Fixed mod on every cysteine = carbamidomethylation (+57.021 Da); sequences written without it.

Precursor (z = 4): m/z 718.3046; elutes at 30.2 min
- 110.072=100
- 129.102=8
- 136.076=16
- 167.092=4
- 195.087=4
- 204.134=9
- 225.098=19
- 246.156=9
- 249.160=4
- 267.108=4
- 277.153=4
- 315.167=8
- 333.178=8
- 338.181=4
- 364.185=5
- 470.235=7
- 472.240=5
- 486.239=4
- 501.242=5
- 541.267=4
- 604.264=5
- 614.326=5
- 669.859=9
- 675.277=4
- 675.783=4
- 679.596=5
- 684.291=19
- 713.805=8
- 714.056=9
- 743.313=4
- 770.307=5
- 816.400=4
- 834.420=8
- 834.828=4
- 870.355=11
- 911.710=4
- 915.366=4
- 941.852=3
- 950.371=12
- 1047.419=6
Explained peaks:
* 110.072 = imm. H
* 684.291 = y11^2+
* 225.098 = b2
* 136.076 = imm. Y
* 950.371 = y16^2+
* 870.355 = y15^2+
* 714.056 = precursor-17^4+
* 204.134 = y2
* 315.167 = y3-18
* 129.102 = y1-18
* 713.805 = precursor-18^4+
* 333.178 = y3
* 834.420 = b7
* 470.235 = y4
* 1047.419 = y18^2+
* 501.242 = b4
* 614.326 = b5
* 770.307 = y13^2+
* 364.185 = internal SLY
* 679.596 = y17^3+
* 249.160 = internal LY-28
* 195.087 = internal GH
* 267.108 = internal EH
* 338.181 = b3
* 816.400 = b7-18
* 911.710 = y23^3+
* 834.828 = y14^2+
* 167.092 = y3^2+
* 675.783 = y11-17^2+
* 486.239 = b8^2+
* 541.267 = y5
* 743.313 = b13-18^2+
* 675.277 = y11-18^2+
* 277.153 = internal LY
* 941.852 = y16-17^2+
Peptide candidates:
1. HSLYLYGHCAEGDCREDEHAHEGK, probability 99%
Modified residues: only the fixed ones; Theoretical neutral mass: 2869.1933 Da; Mass error: -1.4 ppm; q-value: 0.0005; Neutral mass: 2869.189 Da; Termini: one end was not made by the enzyme; Order not shown by the fragments: G12-D13, C14-H19, G23-K24

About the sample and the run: The digest was prepared with trypsin. Mass spectrometer Q Exactive HF, fragmentation HCD.